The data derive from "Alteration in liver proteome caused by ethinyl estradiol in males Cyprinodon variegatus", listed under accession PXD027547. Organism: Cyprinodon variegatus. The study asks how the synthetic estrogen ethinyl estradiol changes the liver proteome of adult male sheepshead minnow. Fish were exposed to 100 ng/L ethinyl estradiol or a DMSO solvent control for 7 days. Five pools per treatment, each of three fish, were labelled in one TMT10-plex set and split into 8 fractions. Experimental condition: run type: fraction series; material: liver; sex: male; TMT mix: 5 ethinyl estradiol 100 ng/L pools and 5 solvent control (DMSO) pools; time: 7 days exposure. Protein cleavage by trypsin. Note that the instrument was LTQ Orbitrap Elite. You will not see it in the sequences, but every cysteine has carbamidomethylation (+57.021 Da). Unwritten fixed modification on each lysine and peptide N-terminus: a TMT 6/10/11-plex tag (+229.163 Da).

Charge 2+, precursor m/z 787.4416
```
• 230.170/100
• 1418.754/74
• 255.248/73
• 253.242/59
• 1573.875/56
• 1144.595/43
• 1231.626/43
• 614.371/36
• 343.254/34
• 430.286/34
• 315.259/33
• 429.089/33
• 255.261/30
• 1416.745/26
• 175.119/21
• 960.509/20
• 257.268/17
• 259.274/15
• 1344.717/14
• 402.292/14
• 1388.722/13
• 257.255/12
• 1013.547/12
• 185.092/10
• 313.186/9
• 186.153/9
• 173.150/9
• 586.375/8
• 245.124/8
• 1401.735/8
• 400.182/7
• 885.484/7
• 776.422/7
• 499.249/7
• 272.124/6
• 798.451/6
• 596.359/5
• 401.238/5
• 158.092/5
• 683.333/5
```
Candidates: {"LSPSPSSQVTVSR": "very high, 99%"}
Mods: only the fixed ones; Theoretical neutral mass: 1572.8674 Da; Share of listed intensity explained: 55%; Backbone bonds with an ion: 7 of 12; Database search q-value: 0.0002; Source protein: Lamin B2 (A0A3Q2CXX1); Organism: Cyprinodon variegatus
Assignments:
  158.092 y1-NH3
  175.119 y1
  230.170 cleaved tag
  245.124 y2-NH3
  272.124 internal SPS
  315.259 a1
  343.254 b1
  400.182 internal PSSQ
  402.292 a2
  430.286 b2
  499.249 internal PSSQV
  586.375 a4
  596.359 b4-H2O
  614.371 b4
  776.422 y7
  798.451 b6
  885.484 b7
  960.509 y9
  1013.547 b8
  1144.595 y11
  1231.626 y12
  1573.875 p